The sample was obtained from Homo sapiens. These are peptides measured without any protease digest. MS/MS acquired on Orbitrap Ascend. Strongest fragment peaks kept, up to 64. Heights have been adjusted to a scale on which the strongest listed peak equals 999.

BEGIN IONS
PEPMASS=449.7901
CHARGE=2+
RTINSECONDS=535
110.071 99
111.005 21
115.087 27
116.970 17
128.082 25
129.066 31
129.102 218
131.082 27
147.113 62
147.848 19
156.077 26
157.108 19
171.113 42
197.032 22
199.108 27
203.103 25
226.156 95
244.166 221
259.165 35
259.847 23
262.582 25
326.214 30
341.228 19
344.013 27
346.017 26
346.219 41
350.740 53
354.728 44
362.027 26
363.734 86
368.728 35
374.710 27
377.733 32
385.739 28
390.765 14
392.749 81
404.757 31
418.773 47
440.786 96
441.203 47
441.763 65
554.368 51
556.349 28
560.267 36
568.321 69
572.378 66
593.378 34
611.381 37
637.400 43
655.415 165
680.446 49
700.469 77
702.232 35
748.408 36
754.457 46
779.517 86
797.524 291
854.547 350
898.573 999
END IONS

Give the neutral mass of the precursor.
897.566 Da, obtained as 2 × (m/z − 1.00728).

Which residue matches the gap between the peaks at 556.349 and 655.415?
The observed gap, 99.066, agrees with the residue mass of valine (V), 99.068.

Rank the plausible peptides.
#1 TPKKTVPK 99%

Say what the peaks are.
129.102: y1-H2O
147.113: y1
171.113: a2
199.108: b2
226.156: y2-H2O
244.166: y2
350.740: y6^2
440.786: p-H2O^2
554.368: y5-H2O
556.349: b5
572.378: y5
637.400: b6-H2O
655.415: b6
700.469: y6
779.517: y7-H2O
797.524: y7
898.573: p

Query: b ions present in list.
b2, b5 and b6.

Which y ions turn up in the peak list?
y1, y2, y5, y6 and y7.

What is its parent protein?
Nucleolar and coiled-body phosphoprotein 1 (NOLC1, Q14978), residues 238 to 245.